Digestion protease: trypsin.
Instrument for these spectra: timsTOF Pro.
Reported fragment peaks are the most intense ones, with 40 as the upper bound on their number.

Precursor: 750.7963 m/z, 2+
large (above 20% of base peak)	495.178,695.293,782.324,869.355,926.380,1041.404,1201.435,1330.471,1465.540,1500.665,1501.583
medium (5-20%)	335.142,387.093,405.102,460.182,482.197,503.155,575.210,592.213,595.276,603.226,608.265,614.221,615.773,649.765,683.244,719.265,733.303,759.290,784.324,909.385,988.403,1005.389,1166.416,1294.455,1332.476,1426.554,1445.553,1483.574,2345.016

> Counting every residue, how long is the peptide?
Residue count: 13.

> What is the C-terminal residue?
The residue is arginine (R).

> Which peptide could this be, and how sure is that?
* GLEC[Carbamidomethyl]DGSSSLC[Carbamidomethyl]C[Carbamidomethyl]R (99%)

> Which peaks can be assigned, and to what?
| m/z | ion |
|---|---|
| 387.093 | EC[Carbamidomethyl]D-H2O internal |
| 405.102 | EC[Carbamidomethyl]D internal |
| 460.182 | b4 |
| 495.178 | y3 |
| 575.210 | b5 |
| 592.213 | y10-H2O++ |
| 608.265 | y4 |
| 614.221 | b6-H2O |
| 695.293 | y5 |
| 719.265 | b7 |
| 782.324 | y6 |
| 869.355 | y7 |
| 926.380 | y8 |
| 988.403 | b10-H2O |
| 1041.404 | y9 |
| 1201.435 | y10 |
| 1330.471 | y11 |

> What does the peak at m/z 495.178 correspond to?
Peak at m/z 495.178, assigned y3: the last 3 residues (CCR), charge 1+.